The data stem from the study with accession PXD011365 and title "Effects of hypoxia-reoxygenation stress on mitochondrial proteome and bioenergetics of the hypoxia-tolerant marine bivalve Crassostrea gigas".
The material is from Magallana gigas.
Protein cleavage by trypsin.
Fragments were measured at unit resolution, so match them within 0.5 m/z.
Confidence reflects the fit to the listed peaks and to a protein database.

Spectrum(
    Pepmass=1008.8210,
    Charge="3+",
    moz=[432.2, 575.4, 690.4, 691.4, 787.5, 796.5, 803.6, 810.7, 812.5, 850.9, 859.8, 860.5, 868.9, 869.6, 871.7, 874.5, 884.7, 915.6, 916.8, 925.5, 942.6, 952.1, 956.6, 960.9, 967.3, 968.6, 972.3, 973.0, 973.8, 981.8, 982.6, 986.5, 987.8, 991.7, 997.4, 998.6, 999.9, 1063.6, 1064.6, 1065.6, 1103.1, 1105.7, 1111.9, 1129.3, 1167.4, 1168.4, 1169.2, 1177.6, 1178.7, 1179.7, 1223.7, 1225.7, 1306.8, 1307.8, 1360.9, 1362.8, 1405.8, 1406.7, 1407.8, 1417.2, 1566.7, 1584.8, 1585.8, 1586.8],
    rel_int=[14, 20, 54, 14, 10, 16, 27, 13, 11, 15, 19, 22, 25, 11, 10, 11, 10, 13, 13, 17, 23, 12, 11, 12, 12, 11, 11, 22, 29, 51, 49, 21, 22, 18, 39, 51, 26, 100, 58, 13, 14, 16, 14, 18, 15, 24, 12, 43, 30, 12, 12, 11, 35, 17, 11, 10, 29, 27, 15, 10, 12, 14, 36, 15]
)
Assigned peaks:
575.4 y5
690.4 y6
803.6 y7
1063.6 y9
1177.6 y10
1306.8 y11
1405.8 y12
874.5 y15(2+)
787.5 b7
986.5 b9
981.8 b17(2+)
1111.9 b19(2+)
1168.4 b20(2+)
1225.7 b21(2+)
968.6 b9-18
915.6 b16-18(2+)
810.7 y14(2+) or b14(2+)
691.4 y6 13C
1064.6 y9 13C
1178.7 y10 13C
1307.8 y11 13C
1406.7 y12 13C
Proposed sequence: LGKPDEFAQMC[Carbamidomethyl]QTIVENPYLN[Deamidated]GETIR
Match probability: 90%
Close rivals: -
PTMs: carbamidomethylation on C11 and deamidation on N21; Chemical formula: C131H206N34O44S2; Theoretical neutral mass: 3023.4369 Da; Mass error: +1.4 ppm; Intensity explained: 46%; Precursor neutral mass: 3023.441 Da